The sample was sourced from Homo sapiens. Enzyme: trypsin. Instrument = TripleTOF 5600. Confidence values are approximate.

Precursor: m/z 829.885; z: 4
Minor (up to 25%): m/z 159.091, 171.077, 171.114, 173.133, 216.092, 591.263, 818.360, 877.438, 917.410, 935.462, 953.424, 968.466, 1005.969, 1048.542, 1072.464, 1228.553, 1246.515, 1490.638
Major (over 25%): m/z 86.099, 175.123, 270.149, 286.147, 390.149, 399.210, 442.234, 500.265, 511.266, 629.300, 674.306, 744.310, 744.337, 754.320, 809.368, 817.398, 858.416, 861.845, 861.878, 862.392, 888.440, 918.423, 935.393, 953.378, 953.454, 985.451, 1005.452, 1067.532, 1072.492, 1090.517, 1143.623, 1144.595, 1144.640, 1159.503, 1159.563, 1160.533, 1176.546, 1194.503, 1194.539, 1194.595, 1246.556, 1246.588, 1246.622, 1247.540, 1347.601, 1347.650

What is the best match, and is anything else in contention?
1. IGTSTSFDSGIAGLSSISQC(+57.02)TSSSQLDETSHR - 0.99

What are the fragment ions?
86.099: imm L/I
171.114: b2
399.210: y3
442.234: b5-H2O
500.265: y4
629.300: y5
674.306: y12²⁺
744.337: y6
754.320: y13²⁺
809.368: b8
818.360: y14²⁺
861.878: y15²⁺
918.423: y16²⁺
935.393: b10-H2O
953.424: b10
985.451: y8
1005.452: y18²⁺
1072.492: y9
1090.517: y20²⁺
1176.546: b13-H2O
1228.553: y11-H2O
1246.556: y11
1347.601: y12
1490.638: y13-NH3

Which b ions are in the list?
b2, b8 and b10.